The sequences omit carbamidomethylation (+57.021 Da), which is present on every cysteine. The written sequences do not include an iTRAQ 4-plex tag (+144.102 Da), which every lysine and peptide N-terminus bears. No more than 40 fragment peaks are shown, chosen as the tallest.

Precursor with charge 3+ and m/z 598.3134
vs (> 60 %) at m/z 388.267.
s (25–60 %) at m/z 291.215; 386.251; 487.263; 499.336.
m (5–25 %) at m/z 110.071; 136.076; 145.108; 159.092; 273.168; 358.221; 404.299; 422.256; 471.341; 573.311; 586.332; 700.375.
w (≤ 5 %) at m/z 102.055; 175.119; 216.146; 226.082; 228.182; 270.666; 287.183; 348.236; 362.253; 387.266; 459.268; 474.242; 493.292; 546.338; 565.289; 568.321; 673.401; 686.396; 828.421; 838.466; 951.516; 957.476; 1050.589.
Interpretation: AAAEVNQEYGLDPK [99%]
Modified residues: only the fixed ones | Explained intensity: 64% | Backbone bonds with an ion: 10 of 13 | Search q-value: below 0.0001 | From protein: Fumarate hydratase, mitochondrial (Fh, P97807) | Location: 99-112 | Protein's organism: Mus musculus | Measured neutral mass: 1791.918 Da | Order taken from the database: Q7-E8, G10-D12
Fragment assignments:
- 102.06: E immonium
- 136.08: Y immonium
- 145.11: intact tag
- 216.15: b1
- 287.18: b2
- 291.22: y1
- 358.22: b3
- 388.27: y2
- 459.27: a4
- 487.26: b4
- 568.32: b5-H2O
- 586.33: b5
- 673.40: y5
- 700.38: b6
- 957.48: b8

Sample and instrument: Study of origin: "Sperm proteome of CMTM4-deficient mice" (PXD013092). The sample originates from Mus musculus. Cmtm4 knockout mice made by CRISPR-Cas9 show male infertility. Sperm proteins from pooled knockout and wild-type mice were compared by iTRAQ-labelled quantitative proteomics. Sample details: material: sperm; itraq mix: Cmtm4 knockout and wild type. The protein sample was treated with trypsin for digestion. The experiment used Q Exactive as its mass spectrometer.